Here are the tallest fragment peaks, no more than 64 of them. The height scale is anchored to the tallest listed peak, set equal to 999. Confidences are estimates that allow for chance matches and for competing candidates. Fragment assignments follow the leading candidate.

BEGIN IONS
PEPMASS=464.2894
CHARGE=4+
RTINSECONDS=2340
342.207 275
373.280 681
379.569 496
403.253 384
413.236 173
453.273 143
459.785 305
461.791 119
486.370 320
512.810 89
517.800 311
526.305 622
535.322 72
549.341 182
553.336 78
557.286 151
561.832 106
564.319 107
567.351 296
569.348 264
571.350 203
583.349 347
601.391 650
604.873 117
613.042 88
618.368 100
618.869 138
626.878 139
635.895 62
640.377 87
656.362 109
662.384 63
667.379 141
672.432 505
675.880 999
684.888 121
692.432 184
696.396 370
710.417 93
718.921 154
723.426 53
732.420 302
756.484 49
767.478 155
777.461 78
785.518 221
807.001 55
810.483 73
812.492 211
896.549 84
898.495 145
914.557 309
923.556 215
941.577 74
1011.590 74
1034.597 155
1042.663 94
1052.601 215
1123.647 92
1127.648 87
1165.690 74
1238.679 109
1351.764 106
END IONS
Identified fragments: 373.280 y3 +LLK, 486.370 y4 +I, 601.391 y5 +D, 672.432 y6 +A, 785.518 y7 +I, 914.557 y8 +E, 1042.663 y9 +K, 635.895 y11²⁺ +EV, 692.432 y12²⁺ +L, 756.484 y13²⁺ +K, 807.001 y14²⁺ +T, 812.492 b7, 535.322 b9²⁺ +KE, 684.888 b12²⁺ +IAD, 896.549 y8-H2O, 626.878 y11-H2O²⁺, 453.273 b4-H2O, 567.351 b5-NH3, 696.396 b6-NH3, 923.556 b8-NH3, 461.791 b8-H2O²⁺, 1052.601 b9-NH3, 526.305 b9-H2O²⁺, 1165.690 b10-NH3, 583.349 b10-NH3²⁺, 618.368 b11-H2O²⁺, 618.869 b11-NH3²⁺, 1351.764 b12-NH3, 675.880 b12-H2O²⁺, 732.420 b13-H2O²⁺, 459.785 p-H2O⁴⁺, 342.207 LEV internal
Proposed sequence: QLTKLEVKEIADILLK
Posterior probability: 99%
Chemical formula: C85H152N20O25 | Residues whose order the peaks leave open: Q1-L2, E6-V7, L14-K16

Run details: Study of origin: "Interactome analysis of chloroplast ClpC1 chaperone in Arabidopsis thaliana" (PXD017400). Species: Arabidopsis thaliana. Conditions of this sample: material: rosette leaf, StrepTactin affinity eluate. enzyme=trypsin. These spectra were measured on Q Exactive.